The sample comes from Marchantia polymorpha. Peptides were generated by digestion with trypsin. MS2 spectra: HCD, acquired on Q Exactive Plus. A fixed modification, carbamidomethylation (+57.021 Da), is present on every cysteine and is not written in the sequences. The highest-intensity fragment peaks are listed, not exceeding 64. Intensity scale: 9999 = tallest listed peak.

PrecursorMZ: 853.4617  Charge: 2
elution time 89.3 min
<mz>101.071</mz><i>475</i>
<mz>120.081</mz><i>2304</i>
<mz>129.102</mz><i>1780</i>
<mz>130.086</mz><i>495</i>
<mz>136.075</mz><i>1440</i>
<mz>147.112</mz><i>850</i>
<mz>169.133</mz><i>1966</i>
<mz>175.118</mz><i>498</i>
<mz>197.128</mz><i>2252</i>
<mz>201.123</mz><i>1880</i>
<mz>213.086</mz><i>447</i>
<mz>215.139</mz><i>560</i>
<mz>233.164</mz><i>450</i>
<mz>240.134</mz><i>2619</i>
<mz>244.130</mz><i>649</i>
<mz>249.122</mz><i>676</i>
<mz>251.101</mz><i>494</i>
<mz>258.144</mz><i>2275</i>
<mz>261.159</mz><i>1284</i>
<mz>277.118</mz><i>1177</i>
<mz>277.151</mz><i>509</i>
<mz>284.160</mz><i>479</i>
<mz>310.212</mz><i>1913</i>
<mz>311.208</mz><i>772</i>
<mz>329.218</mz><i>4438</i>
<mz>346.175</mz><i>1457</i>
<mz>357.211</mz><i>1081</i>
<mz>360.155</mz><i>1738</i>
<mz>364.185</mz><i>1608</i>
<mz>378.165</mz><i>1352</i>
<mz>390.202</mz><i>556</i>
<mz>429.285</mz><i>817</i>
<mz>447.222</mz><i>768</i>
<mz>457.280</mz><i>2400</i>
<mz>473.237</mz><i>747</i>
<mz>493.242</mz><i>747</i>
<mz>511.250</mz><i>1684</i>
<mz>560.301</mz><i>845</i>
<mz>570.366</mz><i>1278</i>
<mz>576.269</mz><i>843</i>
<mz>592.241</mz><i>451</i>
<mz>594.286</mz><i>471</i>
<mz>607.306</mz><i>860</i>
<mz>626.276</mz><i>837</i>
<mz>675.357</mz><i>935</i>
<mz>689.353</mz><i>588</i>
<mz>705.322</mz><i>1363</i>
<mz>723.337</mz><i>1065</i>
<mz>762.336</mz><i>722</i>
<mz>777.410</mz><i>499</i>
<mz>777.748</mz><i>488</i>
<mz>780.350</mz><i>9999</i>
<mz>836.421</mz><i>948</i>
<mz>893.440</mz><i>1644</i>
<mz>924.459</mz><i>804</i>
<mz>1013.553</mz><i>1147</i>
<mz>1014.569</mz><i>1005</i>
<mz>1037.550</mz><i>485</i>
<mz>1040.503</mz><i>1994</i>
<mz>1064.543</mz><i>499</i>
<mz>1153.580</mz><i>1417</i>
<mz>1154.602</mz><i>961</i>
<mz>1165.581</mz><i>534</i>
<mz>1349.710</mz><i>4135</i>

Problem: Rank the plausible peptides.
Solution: {"LSGVPVLFIPGN[Deamidated]GGSYK": 0.99}

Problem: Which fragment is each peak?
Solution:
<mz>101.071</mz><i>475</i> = unknown
<mz>120.081</mz><i>2304</i> = imm(F)
<mz>129.102</mz><i>1780</i> = y1-H2O
<mz>130.086</mz><i>495</i> = y1-NH3
<mz>136.075</mz><i>1440</i> = imm(Y)
<mz>147.112</mz><i>850</i> = y1
<mz>169.133</mz><i>1966</i> = internal VP-CO
<mz>175.118</mz><i>498</i> = unknown
<mz>197.128</mz><i>2252</i> = internal VP
<mz>201.123</mz><i>1880</i> = b2
<mz>213.086</mz><i>447</i> = unknown
<mz>215.139</mz><i>560</i> = unknown
<mz>233.164</mz><i>450</i> = internal LF-CO
<mz>240.134</mz><i>2619</i> = b3-H2O
<mz>244.130</mz><i>649</i> = internal SGV
<mz>249.122</mz><i>676</i> = unknown
<mz>251.101</mz><i>494</i> = internal SY
<mz>258.144</mz><i>2275</i> = b3
<mz>261.159</mz><i>1284</i> = internal LF
<mz>277.118</mz><i>1177</i> = unknown
<mz>277.151</mz><i>509</i> = unknown
<mz>284.160</mz><i>479</i> = unknown
<mz>310.212</mz><i>1913</i> = internal PVL
<mz>311.208</mz><i>772</i> = unknown
<mz>329.218</mz><i>4438</i> = a4
<mz>346.175</mz><i>1457</i> = unknown
<mz>357.211</mz><i>1081</i> = b4
<mz>360.155</mz><i>1738</i> = unknown
<mz>364.185</mz><i>1608</i> = unknown
<mz>378.165</mz><i>1352</i> = unknown
<mz>390.202</mz><i>556</i> = unknown
<mz>429.285</mz><i>817</i> = unknown
<mz>447.222</mz><i>768</i> = y9++
<mz>457.280</mz><i>2400</i> = internal PVLF
<mz>473.237</mz><i>747</i> = unknown
<mz>493.242</mz><i>747</i> = y5-H2O
<mz>511.250</mz><i>1684</i> = y5
<mz>560.301</mz><i>845</i> = unknown
<mz>570.366</mz><i>1278</i> = internal PVLFI
<mz>576.269</mz><i>843</i> = unknown
<mz>592.241</mz><i>451</i> = unknown
<mz>594.286</mz><i>471</i> = unknown
<mz>607.306</mz><i>860</i> = unknown
<mz>626.276</mz><i>837</i> = y6
<mz>675.357</mz><i>935</i> = y13++
<mz>689.353</mz><i>588</i> = unknown
<mz>705.322</mz><i>1363</i> = unknown
<mz>723.337</mz><i>1065</i> = unknown
<mz>762.336</mz><i>722</i> = y8-H2O
<mz>777.410</mz><i>499</i> = unknown
<mz>777.748</mz><i>488</i> = unknown
<mz>780.350</mz><i>9999</i> = y8
<mz>836.421</mz><i>948</i> = unknown
<mz>893.440</mz><i>1644</i> = y9
<mz>924.459</mz><i>804</i> = unknown
<mz>1013.553</mz><i>1147</i> = unknown
<mz>1014.569</mz><i>1005</i> = unknown
<mz>1037.550</mz><i>485</i> = unknown
<mz>1040.503</mz><i>1994</i> = y10
<mz>1064.543</mz><i>499</i> = unknown
<mz>1153.580</mz><i>1417</i> = y11
<mz>1154.602</mz><i>961</i> = unknown
<mz>1165.581</mz><i>534</i> = unknown
<mz>1349.710</mz><i>4135</i> = y13

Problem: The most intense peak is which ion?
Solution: The signal at m/z 780.350 corresponds to y8, namely the last 8 residues (PGNGGSYK), charge 1+.

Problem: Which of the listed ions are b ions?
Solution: b2, b3 and b4.